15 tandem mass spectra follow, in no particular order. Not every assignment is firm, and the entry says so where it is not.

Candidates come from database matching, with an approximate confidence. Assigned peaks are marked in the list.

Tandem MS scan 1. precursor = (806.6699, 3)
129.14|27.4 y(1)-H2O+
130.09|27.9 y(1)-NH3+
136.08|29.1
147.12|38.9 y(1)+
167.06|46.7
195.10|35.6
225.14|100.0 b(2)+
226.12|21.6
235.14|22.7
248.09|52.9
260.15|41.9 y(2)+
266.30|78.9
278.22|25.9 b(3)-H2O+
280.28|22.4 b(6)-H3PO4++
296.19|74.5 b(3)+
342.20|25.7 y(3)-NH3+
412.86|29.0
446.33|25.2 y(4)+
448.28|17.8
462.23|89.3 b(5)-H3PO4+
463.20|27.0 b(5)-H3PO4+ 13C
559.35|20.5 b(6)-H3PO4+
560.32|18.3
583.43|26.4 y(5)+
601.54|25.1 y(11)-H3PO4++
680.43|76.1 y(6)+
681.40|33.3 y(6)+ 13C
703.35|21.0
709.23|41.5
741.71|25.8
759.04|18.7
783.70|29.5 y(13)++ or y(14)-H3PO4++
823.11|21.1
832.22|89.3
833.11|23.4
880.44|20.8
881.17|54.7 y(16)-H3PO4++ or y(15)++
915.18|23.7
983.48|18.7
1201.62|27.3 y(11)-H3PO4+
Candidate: HSAPS(+79.97)PPVS(+79.97)VGS(+79.97)EEHPHSVLK
Confidence: firm, 98%

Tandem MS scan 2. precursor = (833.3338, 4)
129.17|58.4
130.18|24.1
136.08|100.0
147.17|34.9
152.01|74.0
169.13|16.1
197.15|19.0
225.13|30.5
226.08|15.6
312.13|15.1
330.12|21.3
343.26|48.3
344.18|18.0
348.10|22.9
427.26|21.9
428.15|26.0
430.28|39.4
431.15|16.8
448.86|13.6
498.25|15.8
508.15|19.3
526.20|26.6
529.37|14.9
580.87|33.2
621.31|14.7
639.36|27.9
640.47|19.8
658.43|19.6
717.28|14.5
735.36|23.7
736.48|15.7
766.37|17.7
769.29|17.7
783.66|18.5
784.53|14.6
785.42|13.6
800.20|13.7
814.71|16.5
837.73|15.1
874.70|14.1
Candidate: no reliable match

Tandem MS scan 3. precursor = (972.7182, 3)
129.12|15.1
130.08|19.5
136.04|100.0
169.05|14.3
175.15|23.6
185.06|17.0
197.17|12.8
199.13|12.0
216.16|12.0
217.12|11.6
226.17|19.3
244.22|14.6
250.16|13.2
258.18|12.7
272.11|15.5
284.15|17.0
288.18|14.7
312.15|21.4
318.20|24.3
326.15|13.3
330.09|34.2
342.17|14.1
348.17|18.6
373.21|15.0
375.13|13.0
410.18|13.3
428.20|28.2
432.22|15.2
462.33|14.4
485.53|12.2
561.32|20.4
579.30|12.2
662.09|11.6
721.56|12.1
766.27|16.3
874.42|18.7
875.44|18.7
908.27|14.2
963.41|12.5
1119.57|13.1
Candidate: unassigned

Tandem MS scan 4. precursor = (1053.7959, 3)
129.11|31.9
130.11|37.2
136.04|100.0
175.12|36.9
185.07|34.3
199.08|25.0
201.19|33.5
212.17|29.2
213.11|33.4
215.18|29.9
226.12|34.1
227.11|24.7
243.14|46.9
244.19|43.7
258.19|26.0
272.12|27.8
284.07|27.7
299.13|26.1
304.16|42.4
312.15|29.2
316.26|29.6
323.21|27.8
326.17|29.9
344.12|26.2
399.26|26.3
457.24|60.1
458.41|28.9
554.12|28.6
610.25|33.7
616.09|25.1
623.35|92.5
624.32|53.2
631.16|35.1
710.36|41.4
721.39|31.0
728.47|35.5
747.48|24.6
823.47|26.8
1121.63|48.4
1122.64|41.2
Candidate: unidentified

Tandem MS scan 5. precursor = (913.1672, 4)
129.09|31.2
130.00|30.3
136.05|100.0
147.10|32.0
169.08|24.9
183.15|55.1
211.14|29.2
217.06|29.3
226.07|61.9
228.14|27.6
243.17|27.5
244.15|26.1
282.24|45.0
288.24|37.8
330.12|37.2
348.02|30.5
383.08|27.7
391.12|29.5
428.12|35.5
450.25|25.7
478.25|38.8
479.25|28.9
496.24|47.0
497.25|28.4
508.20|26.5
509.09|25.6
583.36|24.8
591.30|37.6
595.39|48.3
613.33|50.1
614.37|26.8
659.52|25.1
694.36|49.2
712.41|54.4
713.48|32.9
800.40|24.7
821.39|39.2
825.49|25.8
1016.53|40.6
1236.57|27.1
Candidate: unassigned

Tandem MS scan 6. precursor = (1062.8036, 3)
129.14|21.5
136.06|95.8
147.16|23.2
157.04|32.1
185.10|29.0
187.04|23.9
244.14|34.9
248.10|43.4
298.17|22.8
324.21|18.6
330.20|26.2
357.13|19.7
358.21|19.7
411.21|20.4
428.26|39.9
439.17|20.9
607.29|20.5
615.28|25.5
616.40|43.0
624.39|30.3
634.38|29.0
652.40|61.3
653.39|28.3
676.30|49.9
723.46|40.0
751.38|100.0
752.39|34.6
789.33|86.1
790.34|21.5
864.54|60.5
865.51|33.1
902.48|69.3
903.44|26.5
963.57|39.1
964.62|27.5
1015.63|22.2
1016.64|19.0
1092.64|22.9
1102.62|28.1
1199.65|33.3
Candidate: no peptide assigned

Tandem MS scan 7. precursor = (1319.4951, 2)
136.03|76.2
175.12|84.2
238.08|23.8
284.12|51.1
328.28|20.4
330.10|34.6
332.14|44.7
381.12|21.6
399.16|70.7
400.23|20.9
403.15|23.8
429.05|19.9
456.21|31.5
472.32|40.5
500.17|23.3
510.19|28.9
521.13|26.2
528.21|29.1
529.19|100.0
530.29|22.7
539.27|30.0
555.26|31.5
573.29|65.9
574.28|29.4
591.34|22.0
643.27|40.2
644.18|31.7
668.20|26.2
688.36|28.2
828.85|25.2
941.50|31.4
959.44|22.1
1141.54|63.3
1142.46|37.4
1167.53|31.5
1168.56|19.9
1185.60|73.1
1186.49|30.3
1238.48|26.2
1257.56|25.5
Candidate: unidentified

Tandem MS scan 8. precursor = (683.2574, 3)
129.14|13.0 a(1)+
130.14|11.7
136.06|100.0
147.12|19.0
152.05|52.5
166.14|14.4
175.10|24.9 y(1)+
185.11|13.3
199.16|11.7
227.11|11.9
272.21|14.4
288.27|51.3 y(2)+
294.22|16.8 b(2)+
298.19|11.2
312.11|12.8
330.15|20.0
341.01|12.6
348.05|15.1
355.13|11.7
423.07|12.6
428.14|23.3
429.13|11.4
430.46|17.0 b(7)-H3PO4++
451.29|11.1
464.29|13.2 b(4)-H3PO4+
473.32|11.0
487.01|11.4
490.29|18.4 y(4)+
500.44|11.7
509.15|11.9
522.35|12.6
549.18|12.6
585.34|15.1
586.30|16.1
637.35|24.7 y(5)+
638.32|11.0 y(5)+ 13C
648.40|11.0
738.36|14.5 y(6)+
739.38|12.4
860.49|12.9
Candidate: RHS(+79.97)TS(+79.97)DLS(+79.97)DATFSDIR
Confidence: tentative, 40%
Next best: RHST(+79.97)S(+79.97)DLS(+79.97)DATFSDIR (speculative, 25%); RHS(+79.97)T(+79.97)SDLS(+79.97)DATFSDIR (speculative, 20%); RHS(+79.97)T(+79.97)S(+79.97)DLSDATFSDIR (speculative, 5%)
Positional isomers that this scan does not fully resolve.

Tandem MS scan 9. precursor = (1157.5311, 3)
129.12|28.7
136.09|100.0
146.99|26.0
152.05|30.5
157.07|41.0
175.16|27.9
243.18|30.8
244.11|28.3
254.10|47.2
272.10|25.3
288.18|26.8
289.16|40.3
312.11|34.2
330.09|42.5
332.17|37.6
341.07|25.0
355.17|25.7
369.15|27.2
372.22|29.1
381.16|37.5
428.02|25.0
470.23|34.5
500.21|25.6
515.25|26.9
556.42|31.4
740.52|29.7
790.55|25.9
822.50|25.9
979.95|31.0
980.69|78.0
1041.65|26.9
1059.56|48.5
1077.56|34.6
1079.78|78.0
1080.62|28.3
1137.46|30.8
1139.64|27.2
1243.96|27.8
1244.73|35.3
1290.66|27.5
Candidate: unassigned

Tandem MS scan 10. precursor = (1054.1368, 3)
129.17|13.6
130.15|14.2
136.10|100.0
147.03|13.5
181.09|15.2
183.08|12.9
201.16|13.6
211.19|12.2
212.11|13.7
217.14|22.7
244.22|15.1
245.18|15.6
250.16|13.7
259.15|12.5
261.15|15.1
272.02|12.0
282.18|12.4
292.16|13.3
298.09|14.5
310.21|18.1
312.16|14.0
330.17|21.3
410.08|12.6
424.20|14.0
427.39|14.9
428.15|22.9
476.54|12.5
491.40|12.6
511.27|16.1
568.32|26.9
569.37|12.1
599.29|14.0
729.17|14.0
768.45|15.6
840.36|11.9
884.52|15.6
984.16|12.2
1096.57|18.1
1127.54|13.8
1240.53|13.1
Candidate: unassigned

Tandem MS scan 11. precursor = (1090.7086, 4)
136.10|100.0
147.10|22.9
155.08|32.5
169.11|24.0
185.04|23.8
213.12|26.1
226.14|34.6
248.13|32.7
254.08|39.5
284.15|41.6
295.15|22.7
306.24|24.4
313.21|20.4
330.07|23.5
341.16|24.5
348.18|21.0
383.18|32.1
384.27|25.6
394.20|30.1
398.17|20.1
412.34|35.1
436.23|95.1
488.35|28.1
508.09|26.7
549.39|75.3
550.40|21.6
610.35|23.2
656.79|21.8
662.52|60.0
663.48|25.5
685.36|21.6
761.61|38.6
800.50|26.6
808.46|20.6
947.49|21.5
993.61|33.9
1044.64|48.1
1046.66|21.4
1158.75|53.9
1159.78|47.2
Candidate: no reliable match

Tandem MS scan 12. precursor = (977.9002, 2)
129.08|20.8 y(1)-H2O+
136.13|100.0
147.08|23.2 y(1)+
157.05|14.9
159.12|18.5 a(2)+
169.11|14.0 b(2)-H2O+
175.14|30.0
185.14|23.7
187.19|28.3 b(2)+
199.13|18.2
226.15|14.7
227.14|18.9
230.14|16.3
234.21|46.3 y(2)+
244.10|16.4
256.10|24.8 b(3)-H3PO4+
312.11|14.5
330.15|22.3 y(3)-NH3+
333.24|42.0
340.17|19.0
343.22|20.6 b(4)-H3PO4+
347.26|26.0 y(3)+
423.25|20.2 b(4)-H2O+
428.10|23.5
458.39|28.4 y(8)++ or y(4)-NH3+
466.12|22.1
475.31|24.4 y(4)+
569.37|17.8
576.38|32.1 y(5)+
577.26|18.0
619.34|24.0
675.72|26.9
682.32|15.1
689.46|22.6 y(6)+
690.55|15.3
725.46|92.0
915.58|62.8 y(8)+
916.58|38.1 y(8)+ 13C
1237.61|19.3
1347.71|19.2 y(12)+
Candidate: VSS(+79.97)SS(+79.97)SESEPELTQLSK
Confidence: speculative, 15%
Next best: VSS(+79.97)SSSES(+79.97)EPELTQLSK (speculative, 10%); VSS(+79.97)S(+79.97)SSESEPELTQLSK (speculative, 10%); VSS(+79.97)SSS(+79.97)ESEPELTQLSK (speculative, 5%)
Positional isomers that this scan does not fully resolve.

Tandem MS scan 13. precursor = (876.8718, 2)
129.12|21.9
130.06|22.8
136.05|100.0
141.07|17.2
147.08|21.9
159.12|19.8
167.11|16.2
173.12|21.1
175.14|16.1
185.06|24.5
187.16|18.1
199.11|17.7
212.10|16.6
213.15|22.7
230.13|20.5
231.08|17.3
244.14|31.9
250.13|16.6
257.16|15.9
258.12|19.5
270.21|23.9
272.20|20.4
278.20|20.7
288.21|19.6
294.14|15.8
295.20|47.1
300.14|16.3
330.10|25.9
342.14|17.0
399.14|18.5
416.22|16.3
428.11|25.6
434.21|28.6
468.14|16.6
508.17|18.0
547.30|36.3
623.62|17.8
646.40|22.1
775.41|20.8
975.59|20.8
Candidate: no reliable match

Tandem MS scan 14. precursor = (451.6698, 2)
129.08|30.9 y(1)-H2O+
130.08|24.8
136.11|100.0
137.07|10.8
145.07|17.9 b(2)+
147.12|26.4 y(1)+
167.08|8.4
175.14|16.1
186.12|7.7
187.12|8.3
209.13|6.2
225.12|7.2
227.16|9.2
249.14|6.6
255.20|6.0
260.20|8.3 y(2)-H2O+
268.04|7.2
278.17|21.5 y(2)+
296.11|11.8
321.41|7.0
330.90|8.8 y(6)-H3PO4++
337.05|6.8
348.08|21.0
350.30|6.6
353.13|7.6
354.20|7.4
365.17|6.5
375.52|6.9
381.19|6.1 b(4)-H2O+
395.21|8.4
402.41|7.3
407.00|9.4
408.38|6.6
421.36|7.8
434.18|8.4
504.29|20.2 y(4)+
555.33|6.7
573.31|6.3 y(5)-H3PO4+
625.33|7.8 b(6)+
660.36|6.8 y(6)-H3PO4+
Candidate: SGSS(+79.97)PEMK
Confidence: fair, 65%
Next best: SGS(+79.97)SPEMK (speculative, 30%)
Positional isomers that this scan does not fully resolve.

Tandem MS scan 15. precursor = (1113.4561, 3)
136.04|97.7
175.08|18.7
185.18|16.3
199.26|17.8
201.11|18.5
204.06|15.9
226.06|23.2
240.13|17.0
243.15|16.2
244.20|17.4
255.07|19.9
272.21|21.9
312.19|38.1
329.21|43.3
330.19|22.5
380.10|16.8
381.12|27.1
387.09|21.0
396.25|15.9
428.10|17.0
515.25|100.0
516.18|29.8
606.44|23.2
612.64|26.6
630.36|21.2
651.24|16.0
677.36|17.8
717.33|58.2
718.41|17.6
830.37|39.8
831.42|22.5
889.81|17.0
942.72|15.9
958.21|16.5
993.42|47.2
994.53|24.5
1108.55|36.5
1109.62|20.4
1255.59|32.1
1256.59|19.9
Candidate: no reliable match

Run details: Organism: Mus musculus. MS instrument: Orbitrap Fusion Lumos. Expect fragment mass errors of up to 0.5 m/z.